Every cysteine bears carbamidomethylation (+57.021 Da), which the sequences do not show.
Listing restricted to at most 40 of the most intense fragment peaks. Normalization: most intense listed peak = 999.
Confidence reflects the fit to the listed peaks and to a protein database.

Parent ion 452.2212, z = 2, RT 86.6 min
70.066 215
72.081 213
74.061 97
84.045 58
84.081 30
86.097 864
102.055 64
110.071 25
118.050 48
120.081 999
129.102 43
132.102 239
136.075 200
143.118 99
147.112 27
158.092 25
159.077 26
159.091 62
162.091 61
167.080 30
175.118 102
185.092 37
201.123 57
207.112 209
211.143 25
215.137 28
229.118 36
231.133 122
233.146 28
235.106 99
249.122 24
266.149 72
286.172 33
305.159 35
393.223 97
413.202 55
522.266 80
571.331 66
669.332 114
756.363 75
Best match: FSFEAFR (prob. 99%)
Modified residues: none | Elemental formula: C44H58N10O11 | Calculated mass: 902.4287 Da | Precursor mass error: -0.9 ppm | Intensity explained: 41% | Bonds covered: 5 of 6 | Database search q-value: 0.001
Peak assignments: 175.118 = y1+, 393.223 = y3+, 522.266 = y4+, 669.332 = y5+, 756.363 = y6+, 235.106 = b2+, 158.092 = y1-NH3+, 305.159 = y2-NH3+, 207.112 = a2+, 84.045 = imm(E-H2O), 102.055 = imm(E), 120.081 = imm(F)

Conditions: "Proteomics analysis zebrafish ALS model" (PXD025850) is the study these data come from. Source organism: Danio rerio. Sample conditions: material: whole larvae; time: 6 days post fertilization. Cleaved with trypsin. Tandem mass spectra were obtained on Q Exactive.